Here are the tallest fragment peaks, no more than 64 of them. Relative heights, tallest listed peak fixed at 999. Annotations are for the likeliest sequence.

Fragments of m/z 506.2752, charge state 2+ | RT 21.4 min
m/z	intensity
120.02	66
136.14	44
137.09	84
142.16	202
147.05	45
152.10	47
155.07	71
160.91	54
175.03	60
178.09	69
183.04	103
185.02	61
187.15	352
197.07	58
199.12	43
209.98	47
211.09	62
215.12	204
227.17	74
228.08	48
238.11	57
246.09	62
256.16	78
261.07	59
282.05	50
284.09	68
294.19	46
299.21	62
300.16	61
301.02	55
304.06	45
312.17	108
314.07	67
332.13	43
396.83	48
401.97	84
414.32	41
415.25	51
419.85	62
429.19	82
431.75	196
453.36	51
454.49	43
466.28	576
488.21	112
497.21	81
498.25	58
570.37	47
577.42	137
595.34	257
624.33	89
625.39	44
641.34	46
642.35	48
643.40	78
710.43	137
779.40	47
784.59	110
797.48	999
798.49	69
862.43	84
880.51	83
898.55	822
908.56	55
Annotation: 137.09 y1-18 | 155.07 y1 | 187.15 a2 | 197.07 b2-18 | 215.12 b2 | 238.11 y2-18 | 256.16 y2 | 284.09 b3-18 | 466.28 y4 | 497.21 precursor-18(2+) | 577.42 y5-18 | 595.34 y5 | 643.40 b6 | 710.43 y6 | 779.40 y7-18 | 797.48 y7 | 798.49 y7 13C | 880.51 y8-18 | 898.55 y8
Candidate: ITSDEPLTK(+8), near certain
Modifications: a heavy SILAC label on K9; Theoretical neutral mass: 1010.5375 Da; Explained intensity: 58%; Backbone bonds with an ion: 8 of 8; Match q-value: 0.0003; Protein match: Ataxin-10 (ATXN10, Q9UBB4); Observed mass: 1010.536 Da; Order taken from the database: none

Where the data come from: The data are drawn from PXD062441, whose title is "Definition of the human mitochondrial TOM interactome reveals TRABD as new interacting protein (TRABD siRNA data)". Source species: Homo sapiens. Experimental condition: strain: HEK293 Flp-In T-REx; material: whole cell lysate; medium: SILAC DMEM high glucose with 10% dialyzed FBS; time: 72 h after siRNA transfection; silac mix: TRABD siRNA versus non-targeting siRNA. Digestion of the proteins employed trypsin. Spectra were recorded on Orbitrap Ascend using HCD fragmentation. Low-resolution MS/MS; allow 0.5 m/z on fragment masses.